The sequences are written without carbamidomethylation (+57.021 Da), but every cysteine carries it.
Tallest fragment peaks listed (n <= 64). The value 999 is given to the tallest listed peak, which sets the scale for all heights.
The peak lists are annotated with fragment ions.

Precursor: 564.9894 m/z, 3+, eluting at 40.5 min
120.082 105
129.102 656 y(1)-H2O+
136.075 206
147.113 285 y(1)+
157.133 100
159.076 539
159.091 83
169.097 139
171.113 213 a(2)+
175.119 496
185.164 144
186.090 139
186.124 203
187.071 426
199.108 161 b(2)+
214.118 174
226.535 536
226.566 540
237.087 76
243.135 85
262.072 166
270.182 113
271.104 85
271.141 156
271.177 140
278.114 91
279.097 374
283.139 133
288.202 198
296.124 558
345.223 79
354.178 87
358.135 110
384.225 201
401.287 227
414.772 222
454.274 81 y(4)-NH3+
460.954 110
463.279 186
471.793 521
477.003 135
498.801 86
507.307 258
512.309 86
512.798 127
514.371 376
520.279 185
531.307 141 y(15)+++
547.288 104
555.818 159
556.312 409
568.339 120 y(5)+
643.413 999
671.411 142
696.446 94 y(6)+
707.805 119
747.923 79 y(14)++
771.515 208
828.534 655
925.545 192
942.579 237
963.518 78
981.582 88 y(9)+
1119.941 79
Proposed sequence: TPELVATGEVKPNPIK - good, 90%
Molecular formula: C76H129N19O24
Share of listed intensity explained: 13%
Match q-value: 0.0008
From protein: Enoyl reductase (ER) domain-containing protein (FOMPIDRAFT_1125780, S8E1Z0)
Precursor neutral mass: 1691.946 Da

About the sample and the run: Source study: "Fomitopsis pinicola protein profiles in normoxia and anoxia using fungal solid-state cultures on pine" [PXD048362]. The sample originates from Fomitopsis pinicola. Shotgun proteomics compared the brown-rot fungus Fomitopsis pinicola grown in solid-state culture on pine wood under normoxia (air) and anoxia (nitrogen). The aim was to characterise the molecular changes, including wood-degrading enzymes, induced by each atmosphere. Peptides were produced with trypsin as the protease. Spectrometer: Orbitrap Exploris 480.